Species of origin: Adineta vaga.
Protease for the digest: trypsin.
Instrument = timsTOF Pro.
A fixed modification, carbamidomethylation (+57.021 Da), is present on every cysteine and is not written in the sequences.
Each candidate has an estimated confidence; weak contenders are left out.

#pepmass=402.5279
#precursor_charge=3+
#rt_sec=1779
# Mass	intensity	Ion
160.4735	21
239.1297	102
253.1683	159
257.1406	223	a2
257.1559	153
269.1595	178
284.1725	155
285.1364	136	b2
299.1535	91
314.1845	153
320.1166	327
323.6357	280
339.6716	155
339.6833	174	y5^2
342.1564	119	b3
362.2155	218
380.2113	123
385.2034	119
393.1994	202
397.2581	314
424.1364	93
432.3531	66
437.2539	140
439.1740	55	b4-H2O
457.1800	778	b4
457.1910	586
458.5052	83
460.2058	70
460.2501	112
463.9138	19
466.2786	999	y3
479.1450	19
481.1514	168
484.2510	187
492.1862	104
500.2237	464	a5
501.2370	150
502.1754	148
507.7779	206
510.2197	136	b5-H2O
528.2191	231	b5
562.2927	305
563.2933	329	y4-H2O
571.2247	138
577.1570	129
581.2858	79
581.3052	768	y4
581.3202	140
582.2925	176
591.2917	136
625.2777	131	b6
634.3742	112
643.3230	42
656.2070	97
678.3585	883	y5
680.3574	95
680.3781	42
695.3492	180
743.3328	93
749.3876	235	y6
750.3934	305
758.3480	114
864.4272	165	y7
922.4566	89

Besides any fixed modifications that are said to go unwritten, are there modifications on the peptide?
No, nothing to report.

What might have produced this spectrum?
HFGDAPDYKR, 99%

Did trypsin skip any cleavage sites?
Yes; the enzyme missed 1, after K9.

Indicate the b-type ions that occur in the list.
b2, b3, b4, b5 and b6.

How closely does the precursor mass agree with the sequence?
The expected m/z is 402.5281, making the error -0.5 ppm.

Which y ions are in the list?
y3, y4, y5, y6 and y7.